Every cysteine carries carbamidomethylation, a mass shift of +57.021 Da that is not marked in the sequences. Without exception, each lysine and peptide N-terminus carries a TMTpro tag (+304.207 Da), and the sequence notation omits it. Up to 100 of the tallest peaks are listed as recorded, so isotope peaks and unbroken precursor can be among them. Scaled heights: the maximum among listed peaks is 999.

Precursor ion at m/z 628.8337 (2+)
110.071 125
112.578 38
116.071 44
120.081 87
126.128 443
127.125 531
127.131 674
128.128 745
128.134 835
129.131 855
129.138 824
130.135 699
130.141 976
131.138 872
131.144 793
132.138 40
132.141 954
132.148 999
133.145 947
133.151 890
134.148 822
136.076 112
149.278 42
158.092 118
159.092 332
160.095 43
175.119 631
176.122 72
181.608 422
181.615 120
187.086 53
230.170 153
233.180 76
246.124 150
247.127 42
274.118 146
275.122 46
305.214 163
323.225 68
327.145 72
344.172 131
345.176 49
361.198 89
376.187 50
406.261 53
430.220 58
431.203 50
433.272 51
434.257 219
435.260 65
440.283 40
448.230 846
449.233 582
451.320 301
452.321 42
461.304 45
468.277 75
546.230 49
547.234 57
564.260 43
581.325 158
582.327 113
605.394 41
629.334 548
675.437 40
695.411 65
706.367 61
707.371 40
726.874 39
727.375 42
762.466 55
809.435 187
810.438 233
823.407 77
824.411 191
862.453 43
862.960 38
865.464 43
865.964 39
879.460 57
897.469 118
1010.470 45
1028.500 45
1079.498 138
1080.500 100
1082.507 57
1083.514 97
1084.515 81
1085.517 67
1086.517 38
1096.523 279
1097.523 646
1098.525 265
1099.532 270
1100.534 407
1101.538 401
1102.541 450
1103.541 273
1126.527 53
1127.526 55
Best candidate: EFLDSWR (confidence 99%)
Formula: C52[13C]7H86N12[15N]2O16; Error: +0.5 ppm; Share of listed intensity explained: 66%; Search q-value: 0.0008; Neutral mass: 1255.653 Da; Residues the ladder does not order: L3-D4
Fragment ions: 120.081 = F immonium, 126.128 = reporter ion, 127.125 = reporter ion, 127.131 = reporter ion, 128.128 = reporter ion, 128.134 = reporter ion, 129.131 = reporter ion, 129.138 = reporter ion, 130.135 = reporter ion, 130.141 = reporter ion, 131.138 = reporter ion, 131.144 = reporter ion, 132.138 = reporter ion, 132.141 = reporter ion, 132.148 = reporter ion, 133.145 = reporter ion, 133.151 = reporter ion, 134.148 = reporter ion, 158.092 = y1-NH3, 159.092 = W immonium, 160.095 = W immonium+i, 175.119 = y1, 176.122 = y1+i, 305.214 = intact tag, 344.172 = y2-NH3, 345.176 = y2-NH3+i, 361.198 = y2, 376.187 = internal-FLD, 406.261 = a1, 430.220 = y3-H2O, 431.203 = y3-NH3, 434.257 = b1, 435.260 = b1+i, 448.230 = y3, 546.230 = y4-NH3, 581.325 = b2, 582.327 = b2+i, 809.435 = b4, 823.407 = y6

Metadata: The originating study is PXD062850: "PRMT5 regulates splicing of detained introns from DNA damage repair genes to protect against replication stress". The analysed material came from Homo sapiens. Recorded for this sample: material: Merkel cell carcinoma cells. enzyme=trypsin. Spectra from Orbitrap Eclipse, fragmentation method HCD.